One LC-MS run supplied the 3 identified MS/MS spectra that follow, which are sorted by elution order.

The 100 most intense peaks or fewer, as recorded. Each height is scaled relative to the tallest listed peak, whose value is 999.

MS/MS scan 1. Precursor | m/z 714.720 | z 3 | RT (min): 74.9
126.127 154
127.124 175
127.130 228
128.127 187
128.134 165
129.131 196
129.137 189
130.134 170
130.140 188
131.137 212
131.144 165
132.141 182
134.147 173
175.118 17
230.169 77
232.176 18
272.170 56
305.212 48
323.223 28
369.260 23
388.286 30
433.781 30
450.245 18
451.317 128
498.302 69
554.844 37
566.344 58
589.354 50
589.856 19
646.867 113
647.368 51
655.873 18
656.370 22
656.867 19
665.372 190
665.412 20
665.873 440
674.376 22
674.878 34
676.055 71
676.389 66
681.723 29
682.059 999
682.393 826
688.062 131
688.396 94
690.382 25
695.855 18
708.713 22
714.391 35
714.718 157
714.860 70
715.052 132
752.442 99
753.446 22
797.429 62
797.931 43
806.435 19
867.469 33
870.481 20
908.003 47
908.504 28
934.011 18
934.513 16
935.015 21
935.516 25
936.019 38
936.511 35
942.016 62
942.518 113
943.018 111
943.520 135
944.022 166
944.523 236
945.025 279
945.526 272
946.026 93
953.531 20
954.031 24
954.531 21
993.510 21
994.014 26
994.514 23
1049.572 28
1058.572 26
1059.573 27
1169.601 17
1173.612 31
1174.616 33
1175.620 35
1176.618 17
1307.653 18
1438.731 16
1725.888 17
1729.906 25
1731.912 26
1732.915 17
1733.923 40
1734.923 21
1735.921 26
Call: [+304.2071]-K[+304.2071]EELS[+79.9663]DSVDK[+304.2071], firm
Fragment matches: 126.127: reporter ion; 127.124: reporter ion; 127.130: reporter ion; 128.127: reporter ion; 128.134: reporter ion; 129.131: reporter ion; 129.137: reporter ion; 130.134: reporter ion; 130.140: reporter ion; 131.137: reporter ion; 131.144: reporter ion; 132.141: reporter ion; 134.147: reporter ion; 305.212: tag ion; 369.260: b1^2; 433.781: b2^2; 451.317: y1; 498.302: b3^2; 554.844: b4^2; 566.344: y2; 589.354: b5-H3PO4^2; 589.856: b5-H3PO4^2 13C; 646.867: b6-H3PO4^2; 647.368: b6-H3PO4^2 13C; 665.412: y3; 682.059: precursor-H3PO4^3; 682.393: precursor-H3PO4^3 13C; 690.382: b7-H3PO4^2; 695.855: b6^2; 708.713: precursor-H2O^3; 714.718: precursor^3; 715.052: precursor^3 13C; 752.442: y4; 753.446: y4 13C; 797.429: b9-H3PO4^2; 797.931: b9-H3PO4^2 13C; 867.469: y5; 1049.572: y7-H3PO4; 1307.653: y9-H3PO4

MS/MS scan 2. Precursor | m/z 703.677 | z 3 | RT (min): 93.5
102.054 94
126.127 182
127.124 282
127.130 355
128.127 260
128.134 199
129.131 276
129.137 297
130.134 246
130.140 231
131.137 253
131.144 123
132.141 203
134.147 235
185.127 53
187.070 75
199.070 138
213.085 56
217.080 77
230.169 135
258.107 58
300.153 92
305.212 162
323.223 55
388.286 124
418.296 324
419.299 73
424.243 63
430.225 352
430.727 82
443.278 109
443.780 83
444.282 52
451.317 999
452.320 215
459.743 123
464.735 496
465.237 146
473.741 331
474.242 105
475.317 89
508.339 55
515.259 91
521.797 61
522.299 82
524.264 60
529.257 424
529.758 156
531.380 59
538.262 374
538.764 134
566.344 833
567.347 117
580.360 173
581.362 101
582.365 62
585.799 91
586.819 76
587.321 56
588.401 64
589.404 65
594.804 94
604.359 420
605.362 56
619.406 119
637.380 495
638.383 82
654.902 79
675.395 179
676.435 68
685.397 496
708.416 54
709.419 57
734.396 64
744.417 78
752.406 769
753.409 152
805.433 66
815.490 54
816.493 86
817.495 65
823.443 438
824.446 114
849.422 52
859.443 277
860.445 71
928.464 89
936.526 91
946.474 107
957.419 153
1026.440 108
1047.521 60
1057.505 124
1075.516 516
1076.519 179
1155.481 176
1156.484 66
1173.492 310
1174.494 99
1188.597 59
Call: [+304.2071]-LGEAS[+79.9663]DSELADADK[+304.2071], firm
Fragment matches: 102.054: imm E; 126.127: reporter ion; 127.124: reporter ion; 127.130: reporter ion; 128.127: reporter ion; 128.134: reporter ion; 129.131: reporter ion; 129.137: reporter ion; 130.134: reporter ion; 130.140: reporter ion; 131.137: reporter ion; 131.144: reporter ion; 132.141: reporter ion; 134.147: reporter ion; 185.127: LA internal; 187.070: GE internal; 199.070: SE-H2O internal; 217.080: SE internal; 258.107: GEA internal; 300.153: LAD internal; 305.212: tag ion; 418.296: b1; 419.299: b1 13C; 451.317: y1; 452.320: y1 13C; 475.317: b2; 566.344: y2; 567.347: y2 13C; 604.359: b3; 605.362: b3 13C; 637.380: y3; 638.383: y3 13C; 675.395: b4; 734.396: y4-H2O; 744.417: b5-H3PO4; 752.406: y4; 753.409: y4 13C; 805.433: y5-H2O; 823.443: y5; 824.446: y5 13C; 859.443: b6-H3PO4; 860.445: b6-H3PO4 13C; 936.526: y6; 946.474: b7-H3PO4; 957.419: b6; 1026.440: b7-H2O; 1075.516: b8-H3PO4; 1076.519: b8-H3PO4 13C; 1155.481: b8-H2O; 1156.484: b8-H2O 13C; 1173.492: b8; 1174.494: b8 13C; 1188.597: b9-H3PO4

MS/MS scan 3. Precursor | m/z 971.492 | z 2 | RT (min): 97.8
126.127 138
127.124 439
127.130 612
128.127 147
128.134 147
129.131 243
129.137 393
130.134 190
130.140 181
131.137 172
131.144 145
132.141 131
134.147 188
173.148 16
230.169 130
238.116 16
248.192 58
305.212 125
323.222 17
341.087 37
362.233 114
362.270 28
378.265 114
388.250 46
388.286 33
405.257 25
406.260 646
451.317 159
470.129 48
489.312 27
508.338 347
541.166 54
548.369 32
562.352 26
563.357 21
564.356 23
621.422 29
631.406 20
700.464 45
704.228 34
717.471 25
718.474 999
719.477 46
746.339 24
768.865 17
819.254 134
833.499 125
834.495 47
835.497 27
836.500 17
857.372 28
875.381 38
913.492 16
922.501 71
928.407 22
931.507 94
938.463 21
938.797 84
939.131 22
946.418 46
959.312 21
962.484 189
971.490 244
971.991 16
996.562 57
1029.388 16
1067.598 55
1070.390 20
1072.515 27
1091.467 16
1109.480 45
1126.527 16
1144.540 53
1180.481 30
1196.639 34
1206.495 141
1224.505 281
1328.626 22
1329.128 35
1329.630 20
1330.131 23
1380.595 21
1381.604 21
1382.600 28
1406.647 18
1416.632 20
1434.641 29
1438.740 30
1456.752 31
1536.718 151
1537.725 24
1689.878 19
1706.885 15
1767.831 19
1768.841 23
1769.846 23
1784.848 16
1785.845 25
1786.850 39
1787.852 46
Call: [+304.2071]-TPY[+79.9663]EAYDPIGK[+304.2071], firm
Fragment matches: 126.127: reporter ion; 127.124: reporter ion; 127.130: reporter ion; 128.127: reporter ion; 128.134: reporter ion; 129.131: reporter ion; 129.137: reporter ion; 130.134: reporter ion; 130.140: reporter ion; 131.137: reporter ion; 131.144: reporter ion; 132.141: reporter ion; 134.147: reporter ion; 305.212: tag ion; 341.087: PY[+79.9663] internal; 378.265: a1; 406.260: b1; 451.317: y1; 470.129: PY[+79.9663]E internal; 508.338: y2; 541.166: PY[+79.9663]EA internal; 621.422: y3; 700.464: y4-H2O; 704.228: PY[+79.9663]EAY internal; 718.474: y4; 719.477: y4 13C; 746.339: b3; 768.865: y10^2; 819.254: PY[+79.9663]EAYD internal; 833.499: y5; 834.495: y5 13C; 835.497: y5 13C2; 836.500: y5 13C3; 857.372: b4-H2O; 875.381: b4; 922.501: precursor-H3PO4^2; 928.407: b5-H2O; 946.418: b5; 962.484: precursor-H2O^2; 971.490: precursor^2; 971.991: precursor^2 13C; 996.562: y6; 1067.598: y7; 1091.467: b6-H2O; 1109.480: b6; 1196.639: y8; 1206.495: b7-H2O; 1224.505: b7; 1406.647: a9; 1416.632: b9-H2O; 1434.641: b9; 1536.718: y10; 1537.725: y10 13C

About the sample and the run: Phosphoproteomics runs (pSer/pThr/pTyr) of TMT-labelled multiplexed samples, acquired in several TMT batches, each fractionated before LC-MS. Sample conditions: fraction: 5. Digestion of the proteins employed trypsin. Ion dissociation was performed by HCD.